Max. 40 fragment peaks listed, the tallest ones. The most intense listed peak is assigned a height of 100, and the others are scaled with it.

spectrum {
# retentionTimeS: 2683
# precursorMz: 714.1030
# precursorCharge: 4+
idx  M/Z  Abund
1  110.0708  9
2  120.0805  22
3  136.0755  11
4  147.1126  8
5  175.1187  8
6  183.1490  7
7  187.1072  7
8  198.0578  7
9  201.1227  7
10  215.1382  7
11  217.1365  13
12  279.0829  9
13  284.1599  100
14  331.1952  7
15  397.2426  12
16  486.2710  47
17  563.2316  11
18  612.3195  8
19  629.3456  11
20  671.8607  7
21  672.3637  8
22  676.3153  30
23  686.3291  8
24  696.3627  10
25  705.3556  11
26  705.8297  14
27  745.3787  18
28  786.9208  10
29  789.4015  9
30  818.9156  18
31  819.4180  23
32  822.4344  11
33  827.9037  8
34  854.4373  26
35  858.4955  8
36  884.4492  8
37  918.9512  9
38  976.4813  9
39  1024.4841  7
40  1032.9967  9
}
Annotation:
mz,ion
676.3153,b6
854.4373,y14++
819.4180,y13++ 13C
120.0805,Imm-F
745.3787,y12++
818.9156,y13++
822.4344,y14-CH4SO++
563.2316,b5
629.3456,y5
786.9208,y13-CH4SO++
789.4015,b7
1032.9967,y17++
279.0829,b2
110.0708,Imm-H
918.9512,y15++
858.4955,y7
672.3637,y11++ 13C
175.1187,y1
612.3195,y5-NH3
671.8607,y11++
1024.4841,y17-NH3++
Sequence: M[Oxidation]MVANILNNEAFM[Oxidation]NQEITKAFHVR (prob. 65%); alternatively MM[Oxidation]VANILNNEAFM[Oxidation]NQEITKAFHVR (prob. 30%)
Positional isomers that this scan does not fully resolve.
Measured neutral mass: 2852.383 Da

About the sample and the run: Conditions of this sample: run type: standard; material: synthetic tryptic peptide pool. The peptide ions were fragmented by HCD; the mass spectrometer was Orbitrap Fusion ETD. The peptides are synthetic standards.